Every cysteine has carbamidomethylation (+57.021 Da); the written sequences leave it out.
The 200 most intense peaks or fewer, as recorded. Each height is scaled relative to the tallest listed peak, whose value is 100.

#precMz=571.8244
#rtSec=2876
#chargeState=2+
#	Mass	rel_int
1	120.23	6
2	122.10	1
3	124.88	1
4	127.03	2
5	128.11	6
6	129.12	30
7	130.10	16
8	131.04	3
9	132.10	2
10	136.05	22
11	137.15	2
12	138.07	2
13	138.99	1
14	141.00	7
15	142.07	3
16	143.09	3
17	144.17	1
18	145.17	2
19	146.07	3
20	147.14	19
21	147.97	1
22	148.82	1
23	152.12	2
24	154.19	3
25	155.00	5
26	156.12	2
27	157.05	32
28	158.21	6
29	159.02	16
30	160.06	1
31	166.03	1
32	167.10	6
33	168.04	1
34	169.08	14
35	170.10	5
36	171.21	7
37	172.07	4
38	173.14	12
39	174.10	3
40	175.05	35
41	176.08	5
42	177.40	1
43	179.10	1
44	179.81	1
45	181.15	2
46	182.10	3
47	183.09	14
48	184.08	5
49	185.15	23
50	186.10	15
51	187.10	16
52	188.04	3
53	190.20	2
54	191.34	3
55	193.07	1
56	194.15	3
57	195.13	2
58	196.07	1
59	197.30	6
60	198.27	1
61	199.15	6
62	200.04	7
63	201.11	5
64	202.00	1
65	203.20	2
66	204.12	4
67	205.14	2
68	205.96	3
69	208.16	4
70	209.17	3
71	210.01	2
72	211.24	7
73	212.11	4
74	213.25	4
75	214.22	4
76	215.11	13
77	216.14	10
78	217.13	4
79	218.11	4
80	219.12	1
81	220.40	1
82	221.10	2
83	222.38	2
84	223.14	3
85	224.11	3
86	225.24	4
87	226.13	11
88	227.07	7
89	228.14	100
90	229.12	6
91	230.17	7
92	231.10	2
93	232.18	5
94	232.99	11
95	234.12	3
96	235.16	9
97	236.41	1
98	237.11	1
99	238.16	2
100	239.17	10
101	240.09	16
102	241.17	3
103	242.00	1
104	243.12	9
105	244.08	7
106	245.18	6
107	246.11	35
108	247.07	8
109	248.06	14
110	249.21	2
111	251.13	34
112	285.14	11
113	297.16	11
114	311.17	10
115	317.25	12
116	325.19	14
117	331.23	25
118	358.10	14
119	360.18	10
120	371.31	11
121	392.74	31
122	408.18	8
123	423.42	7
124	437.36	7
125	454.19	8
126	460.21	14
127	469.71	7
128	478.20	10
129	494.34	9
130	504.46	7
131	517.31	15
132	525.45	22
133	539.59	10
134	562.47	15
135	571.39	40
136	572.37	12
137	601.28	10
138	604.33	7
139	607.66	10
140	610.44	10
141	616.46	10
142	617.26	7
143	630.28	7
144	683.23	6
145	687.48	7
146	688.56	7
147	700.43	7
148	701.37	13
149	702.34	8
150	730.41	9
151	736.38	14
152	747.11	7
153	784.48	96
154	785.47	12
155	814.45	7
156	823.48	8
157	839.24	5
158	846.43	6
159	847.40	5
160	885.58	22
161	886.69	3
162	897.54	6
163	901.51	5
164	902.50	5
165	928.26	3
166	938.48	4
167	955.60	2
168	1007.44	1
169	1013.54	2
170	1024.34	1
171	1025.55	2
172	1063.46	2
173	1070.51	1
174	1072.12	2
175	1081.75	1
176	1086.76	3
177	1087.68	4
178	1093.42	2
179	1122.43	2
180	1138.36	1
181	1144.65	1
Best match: SSALPAGVEALK, 99%
Modifications: none; Theoretical neutral mass: 1141.6343 Da; Share of listed intensity explained: 31%; Stretches of unproven order: G7-V8, A10-L11
Peak identities: 147.14 [y1], 331.23 [y3], 460.21 [y4], 616.46 [y6], 687.48 [y7], 784.48 [y8], 392.74 [y8 2+], 897.54 [y9], 175.05 [b2], 246.11 [b3], 129.12 [y1-H2O], 243.12 [y2-NH3], 157.05 [b2-H2O], 228.14 [b3-H2O], 785.47 [y8 iso1]

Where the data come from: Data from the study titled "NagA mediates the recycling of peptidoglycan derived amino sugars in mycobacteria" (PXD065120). The specimen is from Mycolicibacterium smegmatis. Conditions of this sample: material: whole cells; medium: Middlebrook 7H9; time: mid-exponential phase (OD600 0.8); genotype: wild type. Protein digestion was performed with trypsin. Measurements were performed with Orbitrap Fusion as the instrument. Fragment tolerance: 0.5 m/z.